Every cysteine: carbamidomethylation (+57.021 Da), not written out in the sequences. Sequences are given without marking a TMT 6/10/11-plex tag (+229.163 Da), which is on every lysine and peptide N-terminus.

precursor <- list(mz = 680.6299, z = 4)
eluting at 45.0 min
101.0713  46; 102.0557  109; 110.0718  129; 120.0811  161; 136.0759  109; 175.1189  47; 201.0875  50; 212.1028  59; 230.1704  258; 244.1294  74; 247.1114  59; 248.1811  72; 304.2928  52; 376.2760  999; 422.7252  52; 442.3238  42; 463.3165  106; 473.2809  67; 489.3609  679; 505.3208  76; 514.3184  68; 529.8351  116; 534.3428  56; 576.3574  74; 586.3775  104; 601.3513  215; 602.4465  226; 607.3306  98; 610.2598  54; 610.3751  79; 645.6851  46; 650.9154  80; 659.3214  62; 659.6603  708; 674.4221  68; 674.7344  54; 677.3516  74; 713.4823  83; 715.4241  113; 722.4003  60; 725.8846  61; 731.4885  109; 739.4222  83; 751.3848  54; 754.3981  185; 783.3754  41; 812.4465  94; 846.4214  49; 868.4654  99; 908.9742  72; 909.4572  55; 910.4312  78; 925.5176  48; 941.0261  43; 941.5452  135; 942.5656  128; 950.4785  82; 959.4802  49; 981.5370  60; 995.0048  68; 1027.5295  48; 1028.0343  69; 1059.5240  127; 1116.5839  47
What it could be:
#1 GNLSPNLLM(+15.99)HQGPPDTAELIK	very high
Elemental formula: C114[13C]8H201N29[15N]2O36S | Precursor mass error: +4.6 ppm | Cleavages seen: 12 of 20 | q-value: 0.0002 | Protein match: Alpha-ketoglutarate dehydrogenase subunit 4 (Kgd4, A0A8I6GIV1) | Precursor neutral mass: 2718.490 Da | Residues the ladder does not order: G1-L3, P5-N6, L8-Q11, P13-D15
Matched peaks: imm Q = 101.07; imm E = 102.06; imm H = 110.07; int AE = 201.09; int PN = 212.10; whole tag = 230.17; y1 = 376.28; y2 = 489.36; b3 = 514.32; b4 = 601.35; y3 = 602.45; y4-18 = 713.48; b11^2 = 725.88; y4 = 731.49; b12^2 = 754.40; b6 = 812.45; b15^2 = 908.97; b7 = 925.52; b16-18^2 = 950.48; b16^2 = 959.48; b17^2 = 995.00; b18^2 = 1059.52

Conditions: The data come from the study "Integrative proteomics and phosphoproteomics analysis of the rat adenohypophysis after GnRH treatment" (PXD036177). The sample under study is from Rattus norvegicus. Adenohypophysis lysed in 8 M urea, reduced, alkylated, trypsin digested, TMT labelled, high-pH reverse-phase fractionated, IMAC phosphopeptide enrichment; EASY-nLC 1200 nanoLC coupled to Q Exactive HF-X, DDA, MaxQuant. Recorded for this sample: material: adenohypophysis; multiplexed conditions: negative control and GnRH (gonadorelin) treated. The enzyme used for digestion was trypsin. The peptide ions were fragmented by HCD.